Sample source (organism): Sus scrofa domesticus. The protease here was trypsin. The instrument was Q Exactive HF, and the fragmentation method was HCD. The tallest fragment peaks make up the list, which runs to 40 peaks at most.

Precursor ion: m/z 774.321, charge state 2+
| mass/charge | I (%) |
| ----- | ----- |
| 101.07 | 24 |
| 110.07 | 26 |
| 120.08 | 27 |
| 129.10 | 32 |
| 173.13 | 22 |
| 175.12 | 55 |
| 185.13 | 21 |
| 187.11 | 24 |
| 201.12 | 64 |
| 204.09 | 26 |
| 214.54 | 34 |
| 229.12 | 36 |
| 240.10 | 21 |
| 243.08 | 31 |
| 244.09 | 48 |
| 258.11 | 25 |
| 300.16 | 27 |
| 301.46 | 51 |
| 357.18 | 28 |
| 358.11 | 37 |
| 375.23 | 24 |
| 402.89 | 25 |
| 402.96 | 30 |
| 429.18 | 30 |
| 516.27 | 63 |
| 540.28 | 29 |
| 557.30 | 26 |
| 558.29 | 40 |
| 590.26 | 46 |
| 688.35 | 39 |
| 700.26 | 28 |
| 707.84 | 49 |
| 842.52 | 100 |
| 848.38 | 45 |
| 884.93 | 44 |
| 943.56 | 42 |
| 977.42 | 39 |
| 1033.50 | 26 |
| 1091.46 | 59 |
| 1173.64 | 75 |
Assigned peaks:
110.07 imm. H
120.08 imm. F
175.12 y1
243.08 b2
358.11 b3
516.27 y4
688.35 y6
700.26 b6
848.38 y7
977.42 y8
1091.46 y9
Best hit: C(pyrocam)VDVNEC(cam)ATGFHR
Posterior probability: 75%
Precursor neutral mass: 1546.627 Da